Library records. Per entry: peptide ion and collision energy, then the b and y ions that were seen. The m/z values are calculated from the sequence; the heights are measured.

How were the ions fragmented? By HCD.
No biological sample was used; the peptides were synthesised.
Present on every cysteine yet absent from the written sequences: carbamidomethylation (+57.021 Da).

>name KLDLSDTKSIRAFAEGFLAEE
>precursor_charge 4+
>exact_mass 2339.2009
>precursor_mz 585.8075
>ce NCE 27
{148.060, 66} y1
{277.103, 13} y2
{279.168, 2} b5 2+
{348.140, 4} y3
{559.305, 3} b15 3+
{578.312, 18} b16 3+
{627.335, 36} b17 3+
{629.362, 2} b11 2+
{665.030, 25} b18 3+
{672.356, 8} b6
{688.709, 9} b19 3+
{731.723, 4} b20 3+
{738.414, 2} b13 2+
{773.933, 3} b14 2+
{838.454, 4} b15 2+
{866.965, 34} b16 2+
{940.499, 100} b17 2+
{997.041, 31} b18 2+
{1032.560, 11} b19 2+

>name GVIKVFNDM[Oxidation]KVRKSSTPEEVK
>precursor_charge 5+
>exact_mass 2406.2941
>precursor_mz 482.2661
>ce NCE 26
{147.113, 66} y1
{157.097, 64} b2
{246.181, 63} y2
{270.181, 7} b3
{301.163, 100} y5 2+
{375.224, 24} y3
{497.345, 13} b5
{504.266, 34} y4
{512.280, 28} y13 3+
{540.308, 9} b14 3+
{550.622, 12} y14 3+
{569.319, 9} b15 3+
{601.319, 70} y5
{603.001, 43} b16 3+
{624.344, 11} b11 2+
{637.660, 22} y16 3+
{670.682, 100} y17 3+
{713.381, 33} y18 3+

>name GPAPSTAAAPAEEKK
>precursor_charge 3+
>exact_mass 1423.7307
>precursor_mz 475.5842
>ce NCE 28
{147.113, 5} y1
{155.081, 61} b2
{226.119, 37} b3
{275.208, 9} y2
{323.171, 2} b4
{351.195, 78} y6 2+
{386.714, 9} y7 2+
{404.250, 5} y3
{410.203, 5} b5
{422.232, 3} y8 2+
{457.751, 3} y9 2+
{508.275, 5} y10 2+
{511.251, 4} b6
{533.293, 6} y4
{551.791, 8} y11 2+
{582.288, 22} b7
{600.317, 100} y12 2+
{604.330, 12} y5
{635.836, 39} y13 2+
{653.325, 24} b8
{684.362, 1} y14 2+
{701.383, 80} y6
{724.362, 7} b9
{772.420, 17} y7
{843.457, 16} y8
{914.494, 7} y9
{1015.542, 7} y10
{1102.574, 6} y11

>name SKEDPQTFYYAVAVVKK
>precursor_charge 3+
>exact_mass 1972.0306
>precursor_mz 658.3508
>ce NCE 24
{147.113, 17} y1
{216.134, 50} b2
{275.208, 10} y2
{322.229, 10} y6 2+
{343.161, 6} b6 2+
{345.177, 12} b3
{357.747, 15} y7 2+
{374.276, 13} y3
{393.685, 19} b7 2+
{439.279, 31} y8 2+
{460.204, 42} b4
{467.219, 23} b8 2+
{473.345, 21} y4
{520.811, 29} y9 2+
{544.382, 48} y5
{548.751, 26} b9 2+
{557.257, 2} b5
{594.345, 14} y10 2+
{630.283, 25} b10 2+
{643.450, 54} y6
{644.869, 11} y11 2+
{665.801, 36} b11 2+
{685.315, 14} b6
{714.487, 74} y7
{715.335, 14} b12 2+
{750.854, 10} b13 2+
{757.424, 80} y13 2+
{786.363, 21} b7
{800.388, 8} b14 2+
{814.938, 29} y14 2+
{849.922, 2} b15 2+
{877.551, 60} y8
{879.459, 100} y15 2+
{933.431, 38} b8
{1040.614, 35} y9
{1096.495, 30} b9
{1187.682, 9} y10
{1259.558, 7} b10
{1288.730, 5} y11
{1330.595, 7} b11

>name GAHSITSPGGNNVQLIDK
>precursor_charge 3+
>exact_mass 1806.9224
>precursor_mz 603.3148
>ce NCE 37
{129.066, 17} b2
{147.113, 100} y1
{262.140, 92} y2
{266.125, 43} b3
{353.157, 29} b4
{375.224, 35} y3
{466.241, 37} b5
{488.308, 39} y4
{567.289, 23} b6
{616.366, 38} y5
{654.321, 51} b7
{715.435, 22} y6
{865.416, 33} b10
{1057.564, 21} y10

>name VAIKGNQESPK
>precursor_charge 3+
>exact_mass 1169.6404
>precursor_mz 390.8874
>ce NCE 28
{147.113, 11} y1
{171.113, 19} b2
{244.166, 28} y2
{331.198, 17} y3
{444.233, 100} y8 2+
{460.240, 7} y4
{500.775, 45} y9 2+
{536.293, 79} y10 2+
{588.299, 5} y5
{702.342, 5} y6
{759.363, 98} y7
{887.458, 48} y8

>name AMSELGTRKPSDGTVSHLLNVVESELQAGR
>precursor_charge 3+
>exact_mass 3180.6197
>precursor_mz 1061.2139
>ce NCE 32
{175.119, 34} y1
{203.085, 12} b2
{232.140, 13} y2
{303.178, 14} y3
{544.320, 24} y5
{760.395, 45} y7
{782.926, 16} y14 2+
{846.414, 24} b8
{877.928, 56} b17 2+
{889.437, 67} y8
{934.470, 83} b18 2+
{955.010, 19} y18 2+
{974.509, 23} b9
{988.506, 98} y9
{991.012, 48} b19 2+
{1048.034, 32} b20 2+
{1087.574, 43} y10
{1097.568, 38} b21 2+
{1201.617, 86} y11
{1273.620, 51} b12
{1314.701, 100} y12
{1427.785, 51} y13
{1530.758, 21} b15

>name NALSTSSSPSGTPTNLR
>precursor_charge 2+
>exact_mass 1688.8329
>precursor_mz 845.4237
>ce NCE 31
{175.119, 12} y1
{186.087, 37} b2
{288.203, 3} y2
{299.171, 52} b3
{386.203, 12} b4
{471.754, 6} y9 2+
{574.283, 4} b6
{600.346, 34} y5
{701.394, 4} y6
{752.884, 3} y15 2+
{758.416, 10} y7
{942.500, 100} y9
{1029.532, 35} y10
{1116.564, 32} y11
{1203.596, 32} y12
{1304.644, 24} y13
{1391.676, 44} y14
{1504.760, 5} y15

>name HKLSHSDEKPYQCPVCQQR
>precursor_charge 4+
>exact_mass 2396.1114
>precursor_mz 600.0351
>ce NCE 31
{175.119, 7} y1
{266.161, 7} b2
{296.137, 2} y4 2+
{302.172, 26} b5 2+
{303.178, 6} y2
{345.688, 9} b6 2+
{379.245, 2} b3
{394.198, 31} y6 2+
{403.201, 8} b7 2+
{431.236, 10} y3
{441.554, 2} b11 3+
{466.277, 5} b4
{467.723, 8} b8 2+
{474.213, 8} y7 2+
{484.241, 10} b12 3+
{531.582, 5} y12 3+
{531.770, 6} b9 2+
{537.584, 19} b13 3+
{569.935, 5} b14 3+
{591.267, 74} y4
{602.958, 5} b15 3+
{661.828, 6} b11 2+
{668.300, 11} y10 2+
{690.335, 17} y5
{711.326, 4} y17 3+
{725.857, 9} b12 2+
{732.348, 3} y11 2+
{754.025, 6} y18 3+
{787.388, 100} y6
{796.869, 6} y12 2+
{805.395, 4} b7
{805.873, 16} b13 2+
{854.383, 6} y13 2+
{854.399, 6} b14 2+
{897.898, 13} y14 2+
{903.933, 4} b15 2+
{934.438, 3} b8
{947.419, 24} y7
{1062.533, 2} b9
{1075.477, 4} y8
{1335.593, 5} y10

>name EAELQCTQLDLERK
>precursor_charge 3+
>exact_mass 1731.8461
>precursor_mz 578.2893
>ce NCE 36
{147.113, 9} y1
{201.087, 29} b2
{273.174, 3} y4 2+
{303.214, 29} y2
{330.130, 12} b3
{330.687, 3} y5 2+
{387.229, 4} y6 2+
{432.257, 21} y3
{501.783, 17} y8 2+
{545.341, 81} y4
{581.798, 51} y9 2+
{645.827, 18} y10 2+
{660.367, 100} y5
{702.369, 13} y11 2+
{766.891, 4} y12 2+
{773.452, 95} y6
{901.510, 61} y7
{1002.558, 62} y8
{1162.589, 49} y9

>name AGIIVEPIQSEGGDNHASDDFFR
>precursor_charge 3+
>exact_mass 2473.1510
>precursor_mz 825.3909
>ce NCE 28
{129.066, 2} b2
{175.119, 7} y1
{242.150, 43} b3
{355.234, 27} b4
{454.302, 9} b5
{469.256, 8} y3
{583.345, 7} b6
{584.283, 7} y4
{786.342, 5} y6
{841.346, 11} y15 2+
{857.379, 5} y7
{897.888, 4} y16 2+
{946.414, 100} y17 2+
{994.438, 4} y8
{1010.935, 29} y18 2+
{1060.469, 29} y19 2+
{1117.011, 10} y20 2+
{1337.551, 7} y12
{1553.625, 5} y14

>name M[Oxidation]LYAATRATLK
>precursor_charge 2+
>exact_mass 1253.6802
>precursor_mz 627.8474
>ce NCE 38
{147.113, 15} y1
{260.197, 7} y2
{261.127, 26} b2
{361.245, 3} y3
{416.256, 2} y8 2+
{424.190, 26} b3
{432.282, 4} y4
{447.729, 1} b8 2+
{497.788, 6} y9 2+
{554.330, 3} y10 2+
{588.383, 4} y5
{689.430, 15} y6
{760.468, 38} y7
{823.413, 1} b7
{831.505, 84} y8
{894.450, 1} b8
{994.568, 100} y9
{1107.652, 14} y10

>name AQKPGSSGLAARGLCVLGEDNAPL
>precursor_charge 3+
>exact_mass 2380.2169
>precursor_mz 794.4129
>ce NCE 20
{200.103, 1} b2
{229.155, 83} y2
{300.192, 4} y3
{328.198, 1} b3
{414.235, 1} y4
{529.262, 1} y5
{562.812, 1} b12 2+
{647.865, 2} b14 2+
{713.358, 1} b8
{715.326, 2} y7
{727.880, 2} b15 2+
{777.414, 6} b16 2+
{828.410, 1} y8
{833.956, 12} b17 2+
{834.941, 2} y16 2+
{862.467, 2} b18 2+
{926.989, 5} b19 2+
{927.478, 4} y9
{984.502, 3} b20 2+
{1027.520, 1} y21 2+
{1041.523, 8} b21 2+
{1077.042, 100} b22 2+

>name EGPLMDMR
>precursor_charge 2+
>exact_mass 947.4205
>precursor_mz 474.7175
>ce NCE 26
{175.119, 13} y1
{187.071, 20} b2
{284.124, 1} b3
{306.159, 68} y2
{381.685, 60} y6 2+
{397.208, 1} b4
{410.196, 5} y7 2+
{421.186, 76} y3
{552.227, 100} y4
{665.311, 32} y5
{762.364, 29} y6
{819.385, 4} y7